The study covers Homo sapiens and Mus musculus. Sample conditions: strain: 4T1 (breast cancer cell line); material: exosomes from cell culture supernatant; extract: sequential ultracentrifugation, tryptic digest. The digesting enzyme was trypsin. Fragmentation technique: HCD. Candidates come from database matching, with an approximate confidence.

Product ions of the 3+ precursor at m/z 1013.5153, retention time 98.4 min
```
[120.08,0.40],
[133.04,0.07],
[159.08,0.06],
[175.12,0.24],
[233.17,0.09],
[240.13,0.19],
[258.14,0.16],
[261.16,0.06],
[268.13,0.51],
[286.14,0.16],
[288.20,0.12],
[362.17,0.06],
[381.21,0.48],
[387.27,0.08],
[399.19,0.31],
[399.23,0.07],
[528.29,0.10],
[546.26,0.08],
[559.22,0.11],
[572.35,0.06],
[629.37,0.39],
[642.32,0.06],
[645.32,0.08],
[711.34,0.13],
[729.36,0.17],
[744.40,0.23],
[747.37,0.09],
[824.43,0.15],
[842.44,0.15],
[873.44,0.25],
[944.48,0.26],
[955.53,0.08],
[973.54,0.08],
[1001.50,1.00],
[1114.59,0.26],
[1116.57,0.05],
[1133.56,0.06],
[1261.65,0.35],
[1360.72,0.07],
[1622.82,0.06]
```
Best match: E(cam)VIFNSLLC(cam)PSVDFVFLGAEDGGQVLR [0.50]; else (cam)-EVIFNSLLC(cam)PSVDFVFLGAEDGGQVLR [0.15]; else other [0.35]
Same sequence; the site is what is uncertain.
Precursor neutral mass: 3037.524 Da
Peaks accounted for, taking the likeliest candidate:
175.12  y1 +R
288.20  y2 +L
387.27  y3 +V
572.35  y5 +GQ
629.37  y6 +G
744.40  y7 +D
873.44  y8 +E
944.48  y9 +A
1001.50  y10 +G
1114.59  y11 +L
1261.65  y12 +F
1360.72  y13 +V
1622.82  y15 +DF
286.14  b2 +E(cam)V
399.23  b3 +I
747.37  b6 +FNS
973.54  b8 +LL
1133.56  b9 +C(cam)
268.13  b2-H2O
381.21  b3-H2O
642.32  b5-H2O
729.36  b6-H2O
842.44  b7-H2O
955.53  b8-H2O
159.08  a1
258.14  a2
233.17  int. IF-CO
261.16  int. IF
362.17  int. VDF
399.19  int. PSVD
645.32  int. PSVDFV
120.08  immonium F
133.04  immonium C(cam)